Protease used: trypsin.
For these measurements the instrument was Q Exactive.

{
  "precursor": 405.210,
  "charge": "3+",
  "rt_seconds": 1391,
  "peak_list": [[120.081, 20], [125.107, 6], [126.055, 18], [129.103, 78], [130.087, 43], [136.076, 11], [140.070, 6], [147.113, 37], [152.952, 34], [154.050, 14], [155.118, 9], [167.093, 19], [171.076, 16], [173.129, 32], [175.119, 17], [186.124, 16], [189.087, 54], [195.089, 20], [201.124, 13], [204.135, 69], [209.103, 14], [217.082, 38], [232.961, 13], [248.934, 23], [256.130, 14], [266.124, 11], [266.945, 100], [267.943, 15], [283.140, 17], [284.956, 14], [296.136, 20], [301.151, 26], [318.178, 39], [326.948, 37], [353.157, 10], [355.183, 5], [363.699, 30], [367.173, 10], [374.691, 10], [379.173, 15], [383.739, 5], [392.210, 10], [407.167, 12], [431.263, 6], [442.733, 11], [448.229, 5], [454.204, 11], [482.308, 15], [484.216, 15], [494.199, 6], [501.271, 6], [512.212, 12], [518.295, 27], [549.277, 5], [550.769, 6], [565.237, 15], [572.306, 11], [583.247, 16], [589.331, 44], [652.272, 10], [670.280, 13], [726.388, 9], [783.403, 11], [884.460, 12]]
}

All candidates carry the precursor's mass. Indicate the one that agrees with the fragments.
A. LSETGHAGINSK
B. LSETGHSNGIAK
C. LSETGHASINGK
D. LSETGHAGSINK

Result: C, LSETGHASINGK. The matched b and y ions number 11 for A, 10 for B, 13 for C and 11 for D.

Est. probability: 0.99
Fragment ions: 147.113 y1, 204.135 y2, 318.178 y3, 431.263 y4, 518.295 y5, 589.331 y6, 726.388 y7, 363.699 y7 2+, 392.210 y8 2+, 884.460 y9, 442.733 y9 2+, 550.769 y11 2+, 201.124 b2, 129.103 y1-H2O, 130.087 y1-NH3, 186.124 y2-H2O, 301.151 y3-NH3, 501.271 y5-NH3, 572.306 y6-NH3, 355.183 y7-NH3 2+, 173.129 a2, 266.124 internal GHA, 296.136 internal TGH, 353.157 internal GHAS, 367.173 internal TGHA